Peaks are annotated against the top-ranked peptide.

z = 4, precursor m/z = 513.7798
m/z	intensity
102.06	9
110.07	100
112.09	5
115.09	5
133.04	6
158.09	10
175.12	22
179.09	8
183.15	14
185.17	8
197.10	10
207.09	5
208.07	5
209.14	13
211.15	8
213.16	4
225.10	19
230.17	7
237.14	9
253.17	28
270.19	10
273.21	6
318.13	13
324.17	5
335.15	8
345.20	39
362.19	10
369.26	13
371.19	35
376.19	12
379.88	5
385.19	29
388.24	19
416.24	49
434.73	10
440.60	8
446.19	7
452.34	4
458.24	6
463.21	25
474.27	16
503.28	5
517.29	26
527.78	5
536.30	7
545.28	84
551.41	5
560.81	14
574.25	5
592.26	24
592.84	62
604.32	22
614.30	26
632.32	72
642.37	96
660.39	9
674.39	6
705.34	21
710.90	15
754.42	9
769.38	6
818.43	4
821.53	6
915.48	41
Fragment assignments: {"y1": 175.12, "y2": 335.15, "y3": 463.21, "y4": 592.26, "y5": 705.34, "y6": 818.43, "y7": 915.48, "y7 2+": 458.24, "y8 2+": 536.30, "y9 2+": 592.84, "y10 2+": 642.37, "y11 2+": 710.90, "y11 3+": 474.27, "y12 2+": 754.42, "y12 3+": 503.28, "b1": 345.20, "b2": 416.24, "b3": 545.28, "b4": 632.32, "b5": 769.38, "b5 2+": 385.19, "b6 2+": 434.73, "b8 3+": 379.88, "b10 2+": 674.39, "y1-NH3": 158.09, "y2-NH3": 318.13, "y3-NH3": 446.19, "y4-H2O": 574.25, "y8-NH3 2+": 527.78, "b4-H2O": 614.30, "b5-H2O 2+": 376.19, "b8-NH3 2+": 560.81, "a2": 388.24, "a3": 517.29, "a4": 604.32, "internal PI-CO": 183.15, "internal VL-CO": 185.17, "internal SH-CO": 197.10, "internal SH-H2O": 207.09, "internal HV-CO": 209.14, "internal PI": 211.15, "internal VL": 213.16, "internal SH": 225.10, "internal HV": 237.14, "internal LR": 270.19, "internal SHV": 324.17, "internal VLR": 369.26, "internal LEQ": 371.19, "imm E": 102.06, "imm H": 110.07, "imm R-NH3": 112.09, "imm C(cam)": 133.04, "cleaved tag": 230.17}
Best hit: [TMT6plex]-DAESHVLRPILEQC[Carbamidomethyl]R
Confidence in the match: almost certain, 99%
PTMs: a TMT 6/10/11-plex tag on the N-terminus and carbamidomethylation on C14; Intensity explained: 92%; Bond coverage: 14 of 14; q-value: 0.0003; Order taken from the database: none

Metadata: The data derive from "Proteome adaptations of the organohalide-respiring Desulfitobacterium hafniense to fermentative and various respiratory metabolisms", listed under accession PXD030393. The sample comes from Desulfitobacterium hafniense DCB-2. Recorded for this sample: strain: DCB-2; material: cells; extract: OFF-Gel peptide fraction; fraction: 05. Proteolytic enzyme: trypsin. Acquisition details: instrument Orbitrap Fusion Lumos, fragmentation HCD.